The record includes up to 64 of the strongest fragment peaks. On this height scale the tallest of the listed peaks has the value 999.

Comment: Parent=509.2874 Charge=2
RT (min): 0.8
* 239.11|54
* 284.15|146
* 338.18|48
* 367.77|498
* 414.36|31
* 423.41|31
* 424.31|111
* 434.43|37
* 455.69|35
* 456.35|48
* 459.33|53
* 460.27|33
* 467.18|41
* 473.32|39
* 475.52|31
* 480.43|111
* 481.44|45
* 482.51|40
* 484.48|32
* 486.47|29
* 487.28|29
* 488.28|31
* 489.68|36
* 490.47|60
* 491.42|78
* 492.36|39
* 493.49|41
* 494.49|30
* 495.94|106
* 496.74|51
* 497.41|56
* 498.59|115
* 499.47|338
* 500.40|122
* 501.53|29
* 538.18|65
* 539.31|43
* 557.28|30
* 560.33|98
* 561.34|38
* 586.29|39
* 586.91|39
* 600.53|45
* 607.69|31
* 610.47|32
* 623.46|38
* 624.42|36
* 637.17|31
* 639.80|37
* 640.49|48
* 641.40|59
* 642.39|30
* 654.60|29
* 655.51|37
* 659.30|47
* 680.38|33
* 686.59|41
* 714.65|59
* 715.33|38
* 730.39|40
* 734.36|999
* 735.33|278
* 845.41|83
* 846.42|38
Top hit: LGIPVAEYR
Confidence: 99%
Alternative assignments: none
Chemical formula: C47H76N12O13
Monoisotopic mass: 1016.5655 Da
Error: -5.1 ppm
Intensity explained: 46%
Bond coverage: 5 of 8
Measured neutral mass: 1016.560 Da
Fragment matches: 734.36 = y6, 367.77 = y6++, 735.33 = y6 M+1, 284.15 = b3, 480.43 = b5, 424.31 = y7++, 538.18 = y4, 338.18 = y2, 481.44 = b5 M+1, 467.18 = y3, 680.38 = b7

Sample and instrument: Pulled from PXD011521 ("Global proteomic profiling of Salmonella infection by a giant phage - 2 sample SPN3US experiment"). Proteolysis was carried out with trypsin. For these measurements the instrument was LTQ Orbitrap Velos. Fragment tolerance: 0.5 m/z.